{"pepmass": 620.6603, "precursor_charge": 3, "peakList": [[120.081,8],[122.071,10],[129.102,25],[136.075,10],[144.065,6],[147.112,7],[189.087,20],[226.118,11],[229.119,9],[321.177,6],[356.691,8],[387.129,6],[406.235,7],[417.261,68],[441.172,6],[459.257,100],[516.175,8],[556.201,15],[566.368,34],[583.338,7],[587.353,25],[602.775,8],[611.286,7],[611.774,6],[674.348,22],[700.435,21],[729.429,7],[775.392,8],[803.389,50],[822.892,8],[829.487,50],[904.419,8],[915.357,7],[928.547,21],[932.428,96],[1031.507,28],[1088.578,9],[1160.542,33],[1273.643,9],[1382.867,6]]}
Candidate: RIFPC[+57.0215]EEVELKPQSK
How sure: 99%
Competing matches: none
PTMs: carbamidomethylation on C5 | Molecular formula: C82H134N22O25S | Theoretical neutral mass: 1858.9611 Da | From protein: Tubulin-specific chaperone D (LOC113500838, A0A7E5WAT0) | Precursor neutral mass: 1858.959 Da | Residues whose order the peaks leave open: R1-F3, P4-C5, P12-S14
Fragment ions:
  459.26 y4
  932.43 b7
  417.26 b3
  829.49 y7
  803.39 b6
  1160.54 b9
  1031.51 b8
  587.35 y5
  129.10 y1-18
  674.35 b5
  700.44 y6
  928.55 y8
  226.12 int(PQ)
  1273.64 b10
  229.12 int(EV)
  120.08 Imm-F
  516.18 int(PC[+57.0215]EE)
  775.39 a6
  406.24 y7-18^2
  147.11 y1

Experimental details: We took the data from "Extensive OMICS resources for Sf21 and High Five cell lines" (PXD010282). Organisms in this study: Spodoptera frugiperda and Trichoplusia ni. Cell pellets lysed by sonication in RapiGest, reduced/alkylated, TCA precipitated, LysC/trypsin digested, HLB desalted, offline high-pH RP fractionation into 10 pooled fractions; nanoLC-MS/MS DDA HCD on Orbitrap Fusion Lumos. Recorded for this sample: strain: High Five; material: cells; extract: tryptic peptides, high pH reversed-phase prefractionated; method: MaxQuant Andromeda peak list, HCD FTMS. Digest: trypsin. The software merged each recognised isotope cluster into one peak at charge 1.